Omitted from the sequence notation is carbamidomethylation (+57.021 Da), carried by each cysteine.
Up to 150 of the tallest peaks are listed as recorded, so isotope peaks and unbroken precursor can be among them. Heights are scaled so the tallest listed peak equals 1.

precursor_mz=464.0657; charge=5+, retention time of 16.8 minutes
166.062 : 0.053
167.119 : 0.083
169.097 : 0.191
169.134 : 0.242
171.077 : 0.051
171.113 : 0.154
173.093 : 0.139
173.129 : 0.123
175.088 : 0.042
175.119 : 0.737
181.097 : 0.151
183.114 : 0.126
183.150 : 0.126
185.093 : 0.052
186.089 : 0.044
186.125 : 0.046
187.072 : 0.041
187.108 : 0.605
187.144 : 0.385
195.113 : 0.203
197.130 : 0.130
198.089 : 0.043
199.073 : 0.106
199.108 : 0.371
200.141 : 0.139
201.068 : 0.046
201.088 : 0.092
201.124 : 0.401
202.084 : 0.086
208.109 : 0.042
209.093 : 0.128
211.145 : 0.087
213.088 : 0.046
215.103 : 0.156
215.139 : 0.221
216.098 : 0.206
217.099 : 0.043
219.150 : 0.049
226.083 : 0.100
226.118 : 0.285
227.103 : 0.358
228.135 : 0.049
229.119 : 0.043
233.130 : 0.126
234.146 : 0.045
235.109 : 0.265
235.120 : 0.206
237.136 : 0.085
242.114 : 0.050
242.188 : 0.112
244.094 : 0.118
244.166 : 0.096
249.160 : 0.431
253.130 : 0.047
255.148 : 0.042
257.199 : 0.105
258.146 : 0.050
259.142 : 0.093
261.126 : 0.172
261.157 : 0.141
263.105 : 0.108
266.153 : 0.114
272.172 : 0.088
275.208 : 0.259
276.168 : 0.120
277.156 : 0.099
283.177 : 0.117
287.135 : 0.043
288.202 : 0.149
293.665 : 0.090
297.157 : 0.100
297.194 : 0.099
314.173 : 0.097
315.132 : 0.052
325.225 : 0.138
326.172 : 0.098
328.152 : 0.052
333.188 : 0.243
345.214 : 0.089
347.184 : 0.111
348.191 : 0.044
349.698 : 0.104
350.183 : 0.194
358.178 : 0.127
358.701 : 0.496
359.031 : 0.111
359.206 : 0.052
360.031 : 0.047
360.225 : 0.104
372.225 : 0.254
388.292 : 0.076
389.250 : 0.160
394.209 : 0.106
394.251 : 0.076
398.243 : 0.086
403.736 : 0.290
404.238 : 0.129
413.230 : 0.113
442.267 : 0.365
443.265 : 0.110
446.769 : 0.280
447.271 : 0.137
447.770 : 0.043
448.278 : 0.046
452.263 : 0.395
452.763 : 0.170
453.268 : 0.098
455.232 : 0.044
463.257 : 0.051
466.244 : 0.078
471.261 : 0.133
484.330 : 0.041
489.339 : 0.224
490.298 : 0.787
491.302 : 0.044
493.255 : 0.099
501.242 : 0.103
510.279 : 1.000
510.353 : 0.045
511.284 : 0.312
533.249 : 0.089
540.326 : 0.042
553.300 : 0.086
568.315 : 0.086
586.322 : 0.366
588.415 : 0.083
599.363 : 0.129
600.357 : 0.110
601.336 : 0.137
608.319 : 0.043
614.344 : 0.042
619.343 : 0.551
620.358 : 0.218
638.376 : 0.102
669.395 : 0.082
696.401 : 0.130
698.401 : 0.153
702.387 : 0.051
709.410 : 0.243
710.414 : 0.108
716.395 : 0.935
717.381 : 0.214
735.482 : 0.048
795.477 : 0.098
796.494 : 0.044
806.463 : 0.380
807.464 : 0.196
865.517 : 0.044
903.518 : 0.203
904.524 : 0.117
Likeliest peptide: AGPPPYIKPVPPAQPPAKPHTR
Confidence: high
Formula: C109H170N30O26; Calculated monoisotopic mass: 2315.2903 Da; Error: +0.8 ppm; Matched intensity: 28%; Order not fixed by the main ion series: A1-P3, P4-P9, V10-Q14
Peak annotations: 510.28 = y4+, 175.12 = y1+, 452.26 = y8++, 806.46 = y7+, 511.28 = y4+ iso1, 403.74 = y7++, 226.12 = b3+, 709.41 = y6+, 620.36 = y5-H2O+, 903.52 = y8+, 807.46 = y7+ iso1, 452.76 = y8++ iso1, 698.40 = y13++, 325.23 = internal KPV, 471.26 = internal PPYI, 404.24 = y7++ iso1, 358.18 = internal PPY, 276.17 = y2+, 904.52 = y8+ iso1, 266.15 = internal PPA, 413.23 = y3+, 710.41 = y6+ iso1, 394.21 = internal PPAQ, 638.38 = y5+, 297.16 = internal PAQ, 493.26 = y4-NH3+, 297.19 = internal PAK, 453.27 = y8++ iso2, 259.14 = y2-NH3+, 568.32 = internal PPPYI, 491.30 = internal PPAKP, 455.23 = internal PPPY, 208.11 = b3-H2O+

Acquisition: Origin (species): Homo sapiens. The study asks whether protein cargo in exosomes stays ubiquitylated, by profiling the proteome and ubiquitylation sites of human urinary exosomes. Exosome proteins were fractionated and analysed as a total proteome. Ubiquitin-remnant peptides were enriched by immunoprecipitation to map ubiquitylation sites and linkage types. Sample details: material: urinary exosomes. Protease for the digest: trypsin. Peptide fragmentation: HCD.